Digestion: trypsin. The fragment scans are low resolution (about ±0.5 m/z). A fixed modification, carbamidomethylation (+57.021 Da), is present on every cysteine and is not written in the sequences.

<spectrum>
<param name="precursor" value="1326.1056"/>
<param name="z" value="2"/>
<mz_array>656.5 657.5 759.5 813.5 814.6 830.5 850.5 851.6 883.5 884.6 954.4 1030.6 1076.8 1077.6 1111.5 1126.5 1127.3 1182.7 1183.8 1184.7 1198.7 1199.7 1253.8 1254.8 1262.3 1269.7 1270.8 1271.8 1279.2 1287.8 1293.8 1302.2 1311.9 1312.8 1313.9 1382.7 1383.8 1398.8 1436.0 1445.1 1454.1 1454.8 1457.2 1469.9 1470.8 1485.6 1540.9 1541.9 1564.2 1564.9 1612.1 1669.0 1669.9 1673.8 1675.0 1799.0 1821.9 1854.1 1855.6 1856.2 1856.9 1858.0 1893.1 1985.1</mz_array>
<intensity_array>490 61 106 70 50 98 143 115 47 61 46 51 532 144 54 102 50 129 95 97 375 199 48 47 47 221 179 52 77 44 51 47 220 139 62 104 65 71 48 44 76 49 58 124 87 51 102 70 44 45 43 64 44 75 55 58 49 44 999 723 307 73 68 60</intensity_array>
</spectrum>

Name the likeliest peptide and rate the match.
AAEEVPAGEEGAAAEAPAAEAPKEEEK, very high, 99%

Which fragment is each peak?
759.5 y_6
813.5 y_7-NH3
830.5 y_7
1030.6 y_9
1076.8 y_22²⁺
1111.5 b_12
1126.5 y_23²⁺
1182.7 b_13
1183.8 b_13 13C
1198.7 y_11
1199.7 y_11 13C
1253.8 b_14
1254.8 b_14 13C
1269.7 y_12
1270.8 y_12 13C
1382.7 b_15
1383.8 b_15 13C
1398.8 y_13
1469.9 y_14
1470.8 y_14 13C
1540.9 y_15
1541.9 y_15 13C
1669.0 y_17
1669.9 y_17 13C
1821.9 b_20